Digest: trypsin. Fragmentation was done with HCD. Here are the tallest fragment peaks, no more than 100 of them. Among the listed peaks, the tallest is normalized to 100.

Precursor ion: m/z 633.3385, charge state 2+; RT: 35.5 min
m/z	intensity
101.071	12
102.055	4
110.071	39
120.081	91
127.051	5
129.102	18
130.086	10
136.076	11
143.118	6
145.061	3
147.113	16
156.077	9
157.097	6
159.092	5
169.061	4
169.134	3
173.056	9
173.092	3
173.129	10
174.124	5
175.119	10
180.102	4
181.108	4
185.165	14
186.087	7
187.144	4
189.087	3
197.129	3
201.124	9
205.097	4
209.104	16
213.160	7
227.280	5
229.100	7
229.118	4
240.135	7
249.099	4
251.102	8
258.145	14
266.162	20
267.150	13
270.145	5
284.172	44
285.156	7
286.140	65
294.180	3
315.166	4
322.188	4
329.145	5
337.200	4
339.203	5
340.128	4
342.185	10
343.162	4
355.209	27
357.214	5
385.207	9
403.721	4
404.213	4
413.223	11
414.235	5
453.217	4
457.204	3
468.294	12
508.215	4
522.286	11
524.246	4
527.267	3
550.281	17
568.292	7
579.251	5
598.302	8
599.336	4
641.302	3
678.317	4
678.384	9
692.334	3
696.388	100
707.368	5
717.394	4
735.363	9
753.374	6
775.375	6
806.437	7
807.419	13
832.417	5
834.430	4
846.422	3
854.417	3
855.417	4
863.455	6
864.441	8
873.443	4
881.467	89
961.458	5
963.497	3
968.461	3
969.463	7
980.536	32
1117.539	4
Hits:
* GDIVGQPMLAHK, 99%
Molecular formula: C55H92N16O16S
Calculated mass: 1264.6598 Da
Share of listed intensity explained: 62%
Bond coverage: 9 of 11
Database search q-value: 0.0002
Cleavage: one end was not made by the enzyme
Assignments:
696.39 → y6
881.47 → y8
286.14 → b3
284.17 → y2
110.07 → imm H
980.54 → y9
355.21 → y3
266.16 → y2-18
129.10 → y1-18
550.28 → int. PMLAH
147.11 → y1
209.10 → int. AH
185.17 → int. IV-28
258.15 → a3
807.42 → y7-17
101.07 → imm Q
468.29 → y4
413.22 → int. PMLA
342.19 → int. PML
130.09 → y1-17
201.12 → int. DI-28
173.06 → b2
385.21 → b4
864.44 → y8-17
229.10 → int. PM
186.09 → int. GQ
213.16 → int. IV
285.16 → int. VGQ
157.10 → int. VG
357.21 → a4
599.34 → y5
322.19 → int. LAH
404.21 → y7-17^2
181.11 → int. AH-28
337.20 → y3-18
229.12 → int. DI
145.06 → a2